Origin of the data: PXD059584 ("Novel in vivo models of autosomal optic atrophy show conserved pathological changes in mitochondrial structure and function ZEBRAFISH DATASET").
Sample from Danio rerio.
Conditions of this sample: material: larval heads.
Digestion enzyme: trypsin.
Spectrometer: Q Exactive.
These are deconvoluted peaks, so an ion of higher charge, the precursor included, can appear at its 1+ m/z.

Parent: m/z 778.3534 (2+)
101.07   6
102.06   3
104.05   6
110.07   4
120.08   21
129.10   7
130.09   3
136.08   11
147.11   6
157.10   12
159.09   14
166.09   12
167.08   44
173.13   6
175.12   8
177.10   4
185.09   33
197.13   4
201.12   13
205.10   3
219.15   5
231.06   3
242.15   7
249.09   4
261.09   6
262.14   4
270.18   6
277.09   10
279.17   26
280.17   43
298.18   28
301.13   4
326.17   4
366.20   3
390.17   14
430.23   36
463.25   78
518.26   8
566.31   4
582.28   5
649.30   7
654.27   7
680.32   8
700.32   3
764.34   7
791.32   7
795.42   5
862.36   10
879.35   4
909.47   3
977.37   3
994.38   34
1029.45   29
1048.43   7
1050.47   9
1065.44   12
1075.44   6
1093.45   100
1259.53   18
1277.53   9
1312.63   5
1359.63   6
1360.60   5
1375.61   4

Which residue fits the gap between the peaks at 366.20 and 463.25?
Peak-to-peak difference 97.05; matches proline (P), residue mass 97.05.

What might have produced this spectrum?
KM(+15.99)EIMDDDVPSLF
Match confidence: strong

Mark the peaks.
- b(9), 1093.45
- y(4), 463.25
- internal PS-H2O, 167.08
- internal PSL-H2O, 280.17
- b(8), 994.38
- internal PS, 185.09
- b(9)-CH4SO, 1029.45
- internal PSL, 298.18
- y(2), 279.17
- immonium F, 120.08
- b(11)-H2O, 1259.53
- internal M(+15.99)EI, 390.17
- internal SL, 201.12
- internal PS-CO, 157.10
- y(1), 166.09
- internal M(+15.99)E, 277.09
- b(11), 1277.53
- b(4), 518.26
- b(5), 649.30
- b(6), 764.34
- immonium M, 104.05
- internal SL-CO, 173.13
- b(9)-H2O, 1075.44
- internal M(+15.99)E-CO, 249.09
- internal VP, 197.13
- b(7), 879.35
- internal DD, 231.06
- y(3), 366.20
- immonium E, 102.06

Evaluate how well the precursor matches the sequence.
m/z (calc) = 778.3546; error = -1.5 ppm.

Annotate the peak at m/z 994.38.
The peak at m/z 994.38 is the ion b(8), which here means the first 8 residues (KMEIMDDD), charge 1+.